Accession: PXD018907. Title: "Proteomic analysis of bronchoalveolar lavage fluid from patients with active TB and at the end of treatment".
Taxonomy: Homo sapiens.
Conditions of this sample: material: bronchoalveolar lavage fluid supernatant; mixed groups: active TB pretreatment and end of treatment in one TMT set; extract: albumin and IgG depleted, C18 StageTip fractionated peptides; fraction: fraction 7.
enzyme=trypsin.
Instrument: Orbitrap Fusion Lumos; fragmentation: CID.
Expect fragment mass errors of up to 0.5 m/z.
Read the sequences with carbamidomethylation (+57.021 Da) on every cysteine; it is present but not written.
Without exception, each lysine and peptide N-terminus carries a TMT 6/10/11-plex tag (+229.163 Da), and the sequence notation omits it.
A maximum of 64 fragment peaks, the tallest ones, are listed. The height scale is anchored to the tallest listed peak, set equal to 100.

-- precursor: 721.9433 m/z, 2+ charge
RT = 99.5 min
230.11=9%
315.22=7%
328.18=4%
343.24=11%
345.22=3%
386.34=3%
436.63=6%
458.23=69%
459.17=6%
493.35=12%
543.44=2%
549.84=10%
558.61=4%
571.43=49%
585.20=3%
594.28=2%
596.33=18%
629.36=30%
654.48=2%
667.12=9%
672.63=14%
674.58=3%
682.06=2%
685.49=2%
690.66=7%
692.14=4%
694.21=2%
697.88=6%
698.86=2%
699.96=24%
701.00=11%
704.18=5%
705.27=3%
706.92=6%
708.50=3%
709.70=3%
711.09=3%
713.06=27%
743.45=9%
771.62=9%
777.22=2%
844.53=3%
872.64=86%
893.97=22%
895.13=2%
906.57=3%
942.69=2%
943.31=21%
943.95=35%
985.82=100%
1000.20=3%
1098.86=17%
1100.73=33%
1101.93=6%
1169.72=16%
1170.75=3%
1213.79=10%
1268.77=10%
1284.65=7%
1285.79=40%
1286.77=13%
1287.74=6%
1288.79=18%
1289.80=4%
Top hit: LDITAEILAVR
Confidence in the match: very high, 99%
Modifications: only the fixed ones; Chemical formula: C62[13C]4H116N15[15N]O19; Monoisotopic mass: 1441.8707 Da; Mass error: +0.9 ppm; Intensity explained: 57%; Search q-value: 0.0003; Source protein: BPI fold-containing family A member 1 (BPIFA1, Q9NP55); Location: 157-167; Neutral mass: 1441.872 Da; Order not shown by the fragments: E6-L8
Explained peaks: 315.22 a1, 328.18 y3-NH3, 343.24 b1, 345.22 y3, 386.34 y7++, 458.23 b2 or y4, 493.35 y9++, 543.44 a3, 571.43 y5 or b3, 654.48 b4-H2O, 672.63 b4, 713.06 parent-H2O++, 743.45 b5, 771.62 y7, 844.53 a6, 872.64 y8, 985.82 y9, 1098.86 b8, 1100.73 y10, 1169.72 b9, 1170.75 b9 13C, 1268.77 b10